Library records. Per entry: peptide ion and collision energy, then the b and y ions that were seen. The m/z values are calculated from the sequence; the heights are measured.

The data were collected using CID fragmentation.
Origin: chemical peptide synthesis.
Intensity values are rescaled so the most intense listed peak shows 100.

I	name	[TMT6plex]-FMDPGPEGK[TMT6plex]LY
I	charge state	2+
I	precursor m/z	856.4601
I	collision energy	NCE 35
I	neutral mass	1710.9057
ProductMz RelativeIntensity label
377.239 6 b1
508.279 5 b2
545.311 1 y8++
623.306 96 b3
652.423 2 y3
668.344 3 y10++
709.445 21 y4
720.359 1 b4
765.923 18 b10++
777.380 2 b5
838.487 7 y5
935.540 4 y6
992.561 2 y7
1003.476 4 b7
1089.614 100 y8
1204.641 3 y9
1335.682 3 y10

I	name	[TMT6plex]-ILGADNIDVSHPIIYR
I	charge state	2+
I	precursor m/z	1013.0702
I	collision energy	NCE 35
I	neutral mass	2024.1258
ProductMz RelativeIntensity label
338.182 3 y2
343.254 21 b1
451.266 10 y3
456.338 18 b2
513.360 10 b3
564.350 7 y4
584.397 14 b4
661.403 52 y5
663.862 2 y11++
682.872 3 b11++
699.424 74 b5
731.399 2 b12++
785.405 4 y14++
787.941 12 b13++
798.462 15 y6
813.467 17 b6
841.947 10 y15++
844.483 12 b14++
885.494 25 y7
926.014 7 b15++
926.551 27 b7
984.562 100 y8
1041.578 67 b8
1099.589 23 y9
1140.646 19 b9
1212.674 8 y10
1227.678 13 b10
1326.716 55 y11
1364.737 19 b11
1441.743 12 y12
1461.790 1 b12
1512.781 6 y13
1569.802 19 y14
1574.874 2 b13
1682.886 23 y15
1687.958 3 b14
1851.021 5 b15

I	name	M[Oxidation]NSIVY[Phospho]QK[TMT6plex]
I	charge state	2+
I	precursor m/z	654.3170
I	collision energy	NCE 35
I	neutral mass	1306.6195
ProductMz RelativeIntensity label
262.086 20 b2
349.118 11 b3
376.276 26 y1
423.720 7 y4++
462.202 13 b4
480.262 8 y5++
504.334 30 y2
523.778 6 y6++
561.270 17 b5
580.799 2 y7++
747.364 86 y3
804.300 8 b6
846.432 100 y4
932.358 8 b7
959.516 31 y5
1046.548 16 y6

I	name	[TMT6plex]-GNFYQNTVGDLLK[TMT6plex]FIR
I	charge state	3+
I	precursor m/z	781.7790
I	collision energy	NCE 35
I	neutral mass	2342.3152
ProductMz RelativeIntensity label
287.192 2 b1
288.203 2 y2
396.768 3 y4++
401.235 11 b2
435.271 9 y3
453.310 5 y5++
509.852 100 y6++
548.303 38 b3
567.366 5 y7++
595.877 14 y8++
645.411 12 y9++
695.935 6 y10++
711.366 37 b4
752.956 14 y11++
792.529 11 y4
816.985 6 y12++
839.425 38 b5
898.517 12 y13++
905.613 12 y5
953.468 15 b6
955.033 28 b13++
972.051 6 y14++
1018.697 22 y6
1028.567 49 b14++
1054.516 15 b7
1085.109 45 b15++
1133.724 8 y7
1153.584 9 b8
1190.746 38 y8
1210.605 3 b9
1289.814 11 y9
1325.632 51 b10
1390.862 5 y10
1438.716 3 b11
1504.905 3 y11
1551.800 2 b12